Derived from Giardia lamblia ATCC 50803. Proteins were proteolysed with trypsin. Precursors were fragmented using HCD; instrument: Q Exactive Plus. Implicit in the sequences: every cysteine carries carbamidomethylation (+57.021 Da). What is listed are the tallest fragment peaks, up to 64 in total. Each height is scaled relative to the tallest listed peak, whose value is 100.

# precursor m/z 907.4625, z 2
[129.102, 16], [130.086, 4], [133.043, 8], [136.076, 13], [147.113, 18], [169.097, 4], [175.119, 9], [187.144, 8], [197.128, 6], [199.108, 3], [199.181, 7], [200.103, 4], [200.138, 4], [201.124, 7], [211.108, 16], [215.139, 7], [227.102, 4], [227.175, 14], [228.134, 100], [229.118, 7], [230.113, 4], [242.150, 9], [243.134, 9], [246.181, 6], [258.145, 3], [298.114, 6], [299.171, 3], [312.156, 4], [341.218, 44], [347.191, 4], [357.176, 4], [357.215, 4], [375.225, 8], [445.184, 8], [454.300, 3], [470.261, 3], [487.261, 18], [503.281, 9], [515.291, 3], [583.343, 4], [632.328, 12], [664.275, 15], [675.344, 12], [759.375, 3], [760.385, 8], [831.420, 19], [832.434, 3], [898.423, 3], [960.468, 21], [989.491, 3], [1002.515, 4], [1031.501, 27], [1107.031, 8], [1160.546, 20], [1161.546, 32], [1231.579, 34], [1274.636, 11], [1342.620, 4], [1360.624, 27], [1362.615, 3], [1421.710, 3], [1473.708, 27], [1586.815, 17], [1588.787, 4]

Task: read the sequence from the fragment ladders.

In neutral form, the 2+ precursor at m/z 907.4625 has a mass of 1812.910 Da.

y series, read from the C-terminus, beginning at water plus a proton (19.018):
y1 147.113: +128.095 = K
y2 246.181: +99.068 = V
y3 375.225: +129.044 = E
y4 503.281: +128.056 = Q
y5 632.328: +129.047 = E
y6 760.385: +128.057 = Q
y7 831.420: +71.035 = A
y8 960.468: +129.048 = E
y9 1031.501: +71.033 = A
y10 1160.546: +129.045 = E
y11 1231.579: +71.033 = A
y12 1360.624: +129.045 = E
y13 1473.708: +113.084 = L/I
Interval from the last y ion to the full peptide (MH+): 340.21 = an unassigned stretch

We read the b series from the N-terminus, starting from a proton (1.007):
b2 228.134: +227.127 = a gap that could be A + R, or L/I + N, or Q + V
b3 341.218: +113.084 = L/I
b4 454.300: +113.082 = L/I
b5 583.343: +129.043 = E

These steps get as far as <gap 227.127>LLEAEAEAQEQEVK, leaving the gaps open. I and L are not distinguished.

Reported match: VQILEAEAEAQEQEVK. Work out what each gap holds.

227.127 = VQ (calculated 227.127)
Peptide mass: 1812.911 Da (calculated).

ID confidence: 99%
Ions assigned: 147.113 [y1], 246.181 [y2], 375.225 [y3], 503.281 [y4], 632.328 [y5], 760.385 [y6], 831.420 [y7], 960.468 [y8], 1031.501 [y9], 1160.546 [y10], 1231.579 [y11], 1360.624 [y12], 1473.708 [y13], 228.134 [b2], 341.218 [b3], 454.300 [b4], 583.343 [b5], 129.102 [y1-H2O], 130.086 [y1-NH3], 357.215 [y3-H2O], 1342.620 [y12-H2O], 211.108 [b2-NH3], 200.138 [a2], 199.181 [int. IL-CO], 200.103 [int. AQ], 201.124 [int. EV-CO], 215.139 [int. LE-CO], 227.175 [int. IL], 229.118 [int. EV], 242.150 [int. QI], 243.134 [int. LE], 357.176 [int. QEV]